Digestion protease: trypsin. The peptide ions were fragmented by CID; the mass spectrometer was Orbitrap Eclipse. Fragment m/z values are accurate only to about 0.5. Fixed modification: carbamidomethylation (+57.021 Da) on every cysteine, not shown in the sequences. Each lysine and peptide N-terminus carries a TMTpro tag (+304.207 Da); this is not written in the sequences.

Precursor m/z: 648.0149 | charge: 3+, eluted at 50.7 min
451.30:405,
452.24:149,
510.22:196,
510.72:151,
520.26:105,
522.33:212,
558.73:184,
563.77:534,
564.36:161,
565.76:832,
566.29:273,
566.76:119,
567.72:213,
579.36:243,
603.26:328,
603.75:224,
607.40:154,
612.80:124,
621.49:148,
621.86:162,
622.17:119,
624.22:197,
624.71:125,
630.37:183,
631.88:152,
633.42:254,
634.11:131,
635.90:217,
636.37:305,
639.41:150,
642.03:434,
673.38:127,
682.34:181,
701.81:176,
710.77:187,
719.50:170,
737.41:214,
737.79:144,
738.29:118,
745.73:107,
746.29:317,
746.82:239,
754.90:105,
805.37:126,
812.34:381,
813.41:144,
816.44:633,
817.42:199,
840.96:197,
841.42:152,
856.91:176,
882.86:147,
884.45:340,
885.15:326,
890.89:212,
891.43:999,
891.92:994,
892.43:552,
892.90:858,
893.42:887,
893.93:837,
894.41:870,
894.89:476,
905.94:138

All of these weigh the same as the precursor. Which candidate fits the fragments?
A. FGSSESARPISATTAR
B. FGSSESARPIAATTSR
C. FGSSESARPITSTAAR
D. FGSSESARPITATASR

Which one? D, FGSSESARPITATASR. Matched fragment ions of the b and y series: 12 for A, 13 for B, 13 for C and 15 for D.

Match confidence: 99%
Marked peaks:
* 816.44 = y8
* 522.33 = y10(2+)
* 565.76 = y11(2+)
* 630.37 = y12(2+)
* 812.34 = b5
* 563.77 = b8(2+)
* 754.90 = b12(2+)
* 840.96 = b14(2+)
* 884.45 = b15(2+)
* 719.50 = y7 or b11(2+)
* 642.03 = p-18(3+)
* 813.41 = b5 13C
* 817.42 = y8 13C